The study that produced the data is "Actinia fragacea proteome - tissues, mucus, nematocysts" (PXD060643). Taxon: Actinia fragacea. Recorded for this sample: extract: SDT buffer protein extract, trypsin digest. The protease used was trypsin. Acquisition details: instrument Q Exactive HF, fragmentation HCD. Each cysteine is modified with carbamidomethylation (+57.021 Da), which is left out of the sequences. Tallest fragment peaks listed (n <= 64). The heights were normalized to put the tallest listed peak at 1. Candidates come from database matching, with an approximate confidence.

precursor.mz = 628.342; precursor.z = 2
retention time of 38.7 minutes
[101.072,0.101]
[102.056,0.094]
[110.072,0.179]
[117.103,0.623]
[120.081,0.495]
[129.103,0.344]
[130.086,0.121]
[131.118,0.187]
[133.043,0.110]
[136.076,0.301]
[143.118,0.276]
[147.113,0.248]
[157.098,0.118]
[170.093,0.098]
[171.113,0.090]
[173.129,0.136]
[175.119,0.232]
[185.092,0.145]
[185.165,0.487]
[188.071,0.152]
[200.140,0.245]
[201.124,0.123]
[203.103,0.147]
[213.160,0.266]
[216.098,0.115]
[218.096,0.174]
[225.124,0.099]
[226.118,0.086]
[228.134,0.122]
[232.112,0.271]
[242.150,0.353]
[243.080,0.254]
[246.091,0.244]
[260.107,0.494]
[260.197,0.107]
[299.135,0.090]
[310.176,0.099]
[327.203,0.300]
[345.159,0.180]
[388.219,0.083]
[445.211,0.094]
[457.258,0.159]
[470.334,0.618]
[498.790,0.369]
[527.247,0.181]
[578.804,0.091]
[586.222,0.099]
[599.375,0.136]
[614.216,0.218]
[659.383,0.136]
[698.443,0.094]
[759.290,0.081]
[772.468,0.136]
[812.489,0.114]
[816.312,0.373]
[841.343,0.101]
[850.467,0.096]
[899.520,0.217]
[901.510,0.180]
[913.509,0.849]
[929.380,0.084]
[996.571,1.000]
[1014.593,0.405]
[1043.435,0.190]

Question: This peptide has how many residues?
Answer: 11 residues.

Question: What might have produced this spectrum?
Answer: VCPSNVEPLLK
Assignment confidence: 0.99

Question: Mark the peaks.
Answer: 147.113 (y1), 260.197 (y2), 470.334 (y4), 599.375 (y5), 698.443 (y6), 812.489 (y7), 899.520 (y8), 996.571 (y9), 498.790 (y9++), 578.804 (y10++), 260.107 (b2), 129.103 (y1-H2O), 130.086 (y1-NH3), 232.112 (a2), 299.135 (internal PSN), 527.247 (internal PSNVE), 102.056 (imm E), 133.043 (imm C(cam))

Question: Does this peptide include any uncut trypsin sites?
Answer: Missed sites: 0.

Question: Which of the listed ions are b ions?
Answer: b2.

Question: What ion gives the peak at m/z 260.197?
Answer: Peak at m/z 260.197, assigned y2: the last 2 residues (LK), charge 1+.